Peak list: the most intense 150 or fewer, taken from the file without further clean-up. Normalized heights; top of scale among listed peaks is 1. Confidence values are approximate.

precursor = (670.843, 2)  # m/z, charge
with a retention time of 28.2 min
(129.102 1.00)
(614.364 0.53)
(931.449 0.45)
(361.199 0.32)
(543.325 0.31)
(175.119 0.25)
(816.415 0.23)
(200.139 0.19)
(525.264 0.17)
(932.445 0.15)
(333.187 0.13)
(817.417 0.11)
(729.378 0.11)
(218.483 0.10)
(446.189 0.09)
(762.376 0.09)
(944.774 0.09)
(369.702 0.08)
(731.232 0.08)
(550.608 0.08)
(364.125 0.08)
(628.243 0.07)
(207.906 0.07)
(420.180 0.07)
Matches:
- (pyro)-QVAKDSDAPIGTR	firm, 99%
Mods: cyclisation to pyroglutamate on the N-terminus | Calculated monoisotopic mass: 1339.6732 Da | Share of listed intensity explained: 56% | Cleavages seen: 7 of 12 | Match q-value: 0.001 | Precursor neutral mass: 1339.671 Da | Stretches of unproven order: Q1-K4, P9-I10, G11-T12
Peak assignments:
175.119 y1
333.187 y3
543.325 y5
614.364 y6
729.378 y7
816.415 y8
931.449 y9
525.264 b5
200.139 AK internal
446.189 KDSD internal
817.417 y8 isotope
932.445 y9 isotope

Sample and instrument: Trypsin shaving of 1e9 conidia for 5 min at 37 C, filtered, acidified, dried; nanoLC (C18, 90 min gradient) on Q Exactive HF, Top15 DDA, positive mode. Conditions of this sample: material: conidial surface peptides (trypsin shaving); medium: potato dextrose agar. Digestion enzyme: trypsin. The instrument in this experiment was Q Exactive HF.